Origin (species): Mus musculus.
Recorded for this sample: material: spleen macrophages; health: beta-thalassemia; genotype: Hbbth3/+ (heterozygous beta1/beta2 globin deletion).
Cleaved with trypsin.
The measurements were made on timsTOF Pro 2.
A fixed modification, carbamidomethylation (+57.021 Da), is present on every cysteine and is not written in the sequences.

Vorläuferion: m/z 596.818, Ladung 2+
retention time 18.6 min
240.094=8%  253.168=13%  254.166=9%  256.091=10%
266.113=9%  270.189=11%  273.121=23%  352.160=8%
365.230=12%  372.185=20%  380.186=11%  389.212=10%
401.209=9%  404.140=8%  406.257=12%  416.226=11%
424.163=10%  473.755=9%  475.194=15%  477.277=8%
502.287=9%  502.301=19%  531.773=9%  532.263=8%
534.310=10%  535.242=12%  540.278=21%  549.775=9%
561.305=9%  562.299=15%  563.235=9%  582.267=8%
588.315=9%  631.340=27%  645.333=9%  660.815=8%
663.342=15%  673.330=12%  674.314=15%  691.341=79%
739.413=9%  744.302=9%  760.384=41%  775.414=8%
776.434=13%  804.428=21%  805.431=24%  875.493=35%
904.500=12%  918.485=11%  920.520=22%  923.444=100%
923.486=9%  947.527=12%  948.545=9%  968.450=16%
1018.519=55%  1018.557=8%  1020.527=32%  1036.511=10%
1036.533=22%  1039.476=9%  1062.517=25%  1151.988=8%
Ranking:
* LRYEEIVDR [99%]
Modifications: none; Theoretical neutral mass: 1191.6248 Da; Explained intensity: 53%; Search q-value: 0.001; Observed mass: 1191.621 Da; Cleavage: one end was not made by the enzyme; Residues the ladder does not order: V7-D8
Fragment assignments: [(923.444, "y7"), (691.341, "b5"), (1018.519, "b8"), (760.384, "y6"), (631.340, "y5"), (1062.517, "y8-NH3"), (273.121, "y2-NH3"), (804.428, "b6"), (540.278, "y8(2+)"), (372.185, "y3-NH3"), (502.301, "y4"), (663.342, "a5"), (562.299, "b4"), (674.314, "b5-NH3"), (776.434, "a6"), (253.168, "b2-NH3"), (673.330, "b5-H2O"), (535.242, "int. YEEI"), (416.226, "b3-NH3"), (270.189, "b2"), (389.212, "y3")]